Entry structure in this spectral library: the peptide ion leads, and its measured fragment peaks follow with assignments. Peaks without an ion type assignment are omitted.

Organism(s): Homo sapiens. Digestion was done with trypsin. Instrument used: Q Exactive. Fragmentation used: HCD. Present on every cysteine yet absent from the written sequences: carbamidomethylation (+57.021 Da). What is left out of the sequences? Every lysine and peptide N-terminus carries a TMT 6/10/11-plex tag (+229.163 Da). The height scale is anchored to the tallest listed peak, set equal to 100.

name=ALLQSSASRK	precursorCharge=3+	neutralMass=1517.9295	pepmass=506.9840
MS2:
230.170;100 <cleaved tag>
273.212;11 <a1>
301.208;26 <b1>
376.276;38 <y1>
386.297;6 <a2>
414.292;49 <b2>
500.980;16 <parent-H2O 3+>
515.351;9 <y2-NH3>
527.376;45 <b3>
553.329;14 <y8 2+>
572.337;8 <b9 2+>
602.383;23 <y3-NH3>
609.871;12 <y9 2+>
655.434;19 <b4>
673.420;14 <y4-NH3>
724.459;5 <b5-H2O>
742.465;7 <b5>
760.452;12 <y5-NH3>
847.486;15 <y6-NH3>
864.510;10 <y6>
975.545;7 <y7-NH3>
992.571;10 <y7>
1105.655;5 <y8>
Posterior probability: 99%

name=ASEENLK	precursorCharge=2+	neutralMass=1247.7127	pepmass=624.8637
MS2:
230.170;100 <cleaved tag>
273.212;16 <a1>
301.207;22 <b1>
360.244;8 <a2>
376.276;31 <y1>
388.239;10 <b2>
489.287;8 <a3>
489.359;13 <y2>
517.282;19 <b3>
603.403;14 <y3>
615.857;9 <parent-H2O 2+>
618.330;7 <a4>
646.325;24 <b4>
714.435;2 <y4-H2O>
732.376;5 <a5>
732.445;13 <y4>
760.367;32 <b5>
845.459;10 <a6>
861.488;7 <y5>
873.451;14 <b6>
930.514;2 <y6-H2O>
931.501;2 <y6-NH3>
948.519;22 <y6>
Posterior probability: 99%

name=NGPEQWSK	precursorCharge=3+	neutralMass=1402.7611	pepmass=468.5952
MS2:
159.092;58 <imm. W>
227.103;3 <internal-PE>
230.170;34 <cleaved tag>
316.219;6 <a1>
316.684;6 <y3-NH3 2+>
344.213;30 <b1>
373.240;10 <a2>
376.276;41 <y1>
383.223;3 <b2-H2O>
384.207;7 <b2-NH3>
401.235;100 <b2>
463.308;88 <y2>
498.285;2 <b3>
599.334;24 <a4>
610.305;2 <b4-NH3>
627.331;45 <b4>
631.376;2 <y3-H2O>
649.388;31 <y3>
727.392;9 <a5>
755.389;24 <b5>
889.461;2 <y5-NH3>
Posterior probability: 99%

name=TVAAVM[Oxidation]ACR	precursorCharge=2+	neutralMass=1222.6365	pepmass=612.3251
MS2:
133.043;3 <imm. C(cam)>
158.092;4 <y1-NH3>
175.119;12 <y1>
230.170;25 <cleaved tag>
303.222;5 <a1>
318.123;8 <y2-NH3>
331.217;11 <b1>
389.159;4 <y3-NH3>
402.291;4 <a2>
406.186;3 <y3>
430.286;7 <b2>
473.326;2 <a3>
489.223;1 <y4-CH4SO>
501.323;12 <b3>
544.364;1 <a4>
572.359;22 <b4>
580.325;100 <parent-CH4SO 2+>
588.292;3 <y5-CH4SO>
643.433;15 <a5>
659.329;5 <y6-CH4SO>
671.428;17 <b5>
730.366;9 <y7-CH4SO>
754.464;7 <b6-CH4SO>
825.500;1 <b7-CH4SO>
829.433;7 <y8-CH4SO>
Posterior probability: 99%